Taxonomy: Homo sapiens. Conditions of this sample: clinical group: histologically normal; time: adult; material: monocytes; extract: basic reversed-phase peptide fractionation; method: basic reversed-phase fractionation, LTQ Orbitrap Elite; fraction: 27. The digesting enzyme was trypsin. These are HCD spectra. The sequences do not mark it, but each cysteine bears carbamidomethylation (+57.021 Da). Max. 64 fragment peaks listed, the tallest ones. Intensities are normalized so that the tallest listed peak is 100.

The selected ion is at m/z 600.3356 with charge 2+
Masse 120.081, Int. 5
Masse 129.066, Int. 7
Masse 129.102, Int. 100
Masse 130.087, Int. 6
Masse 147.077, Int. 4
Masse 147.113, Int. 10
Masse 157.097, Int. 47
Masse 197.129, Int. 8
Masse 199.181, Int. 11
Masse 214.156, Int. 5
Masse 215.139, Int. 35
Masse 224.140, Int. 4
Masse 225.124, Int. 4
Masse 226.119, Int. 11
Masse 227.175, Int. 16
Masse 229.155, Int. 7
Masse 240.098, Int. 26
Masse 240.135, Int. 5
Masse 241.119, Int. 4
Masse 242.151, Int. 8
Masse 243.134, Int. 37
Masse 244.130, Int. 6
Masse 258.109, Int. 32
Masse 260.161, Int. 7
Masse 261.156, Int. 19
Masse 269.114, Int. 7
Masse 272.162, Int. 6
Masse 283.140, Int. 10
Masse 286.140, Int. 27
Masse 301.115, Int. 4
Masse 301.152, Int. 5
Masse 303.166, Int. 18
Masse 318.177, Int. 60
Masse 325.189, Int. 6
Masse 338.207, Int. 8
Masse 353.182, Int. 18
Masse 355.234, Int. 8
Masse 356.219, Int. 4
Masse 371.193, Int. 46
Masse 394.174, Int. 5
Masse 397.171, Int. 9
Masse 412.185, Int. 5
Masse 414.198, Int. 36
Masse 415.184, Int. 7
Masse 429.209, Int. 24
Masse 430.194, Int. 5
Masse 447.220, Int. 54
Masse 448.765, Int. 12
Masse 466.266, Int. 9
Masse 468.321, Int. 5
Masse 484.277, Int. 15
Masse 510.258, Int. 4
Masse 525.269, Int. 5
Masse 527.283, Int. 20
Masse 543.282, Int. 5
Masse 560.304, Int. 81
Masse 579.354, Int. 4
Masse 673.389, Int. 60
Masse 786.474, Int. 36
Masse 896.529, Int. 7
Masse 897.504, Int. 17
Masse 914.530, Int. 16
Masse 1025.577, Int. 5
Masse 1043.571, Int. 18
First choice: (+43.01)-LEQLILEGNK
How sure: high, 99%
Modified residues: carbamylation on the N-terminus | Formula: C52H90N14O18 | Theoretical neutral mass: 1198.6558 Da | Error: +0.7 ppm | Explained intensity: 86% | Taxon: Homo sapiens | Neutral mass: 1198.657 Da | Stretches of unproven order: none
Peaks accounted for:
| m/z | ion |
|---|---|
| 129.102 | a1 |
| 130.087 | y1-NH3 |
| 147.113 | y1 |
| 157.097 | b1 |
| 199.181 | int. LI-CO |
| 214.156 | int. QL-CO |
| 215.139 | int. LE-CO |
| 225.124 | int. LE-H2O |
| 227.175 | int. LI |
| 240.098 | int. EQ-H2O |
| 242.151 | int. QL |
| 243.134 | int. LE |
| 244.130 | y2-NH3 |
| 258.109 | int. EQ |
| 261.156 | y2 |
| 286.140 | b2 |
| 301.115 | int. EGN |
| 301.152 | y3-NH3 |
| 318.177 | y3 |
| 338.207 | int. ILE-H2O |
| 353.182 | int. EQL-H2O |
| 355.234 | int. QLI |
| 356.219 | int. ILE |
| 371.193 | int. EQL |
| 397.171 | b3-NH3 |
| 414.198 | b3 |
| 429.209 | y4-H2O |
| 430.194 | y4-NH3 |
| 447.220 | y4 |
| 448.765 | y8-H2O++ |
| 468.321 | int. QLIL |
| 484.277 | int. EQLI |
| 510.258 | b4-NH3 |
| 527.283 | b4 |
| 543.282 | y5-NH3 |
| 560.304 | y5 |
| 673.389 | y6 |
| 786.474 | y7 |
| 896.529 | y8-H2O |
| 897.504 | y8-NH3 |
| 914.530 | y8 |
| 1043.571 | y9 |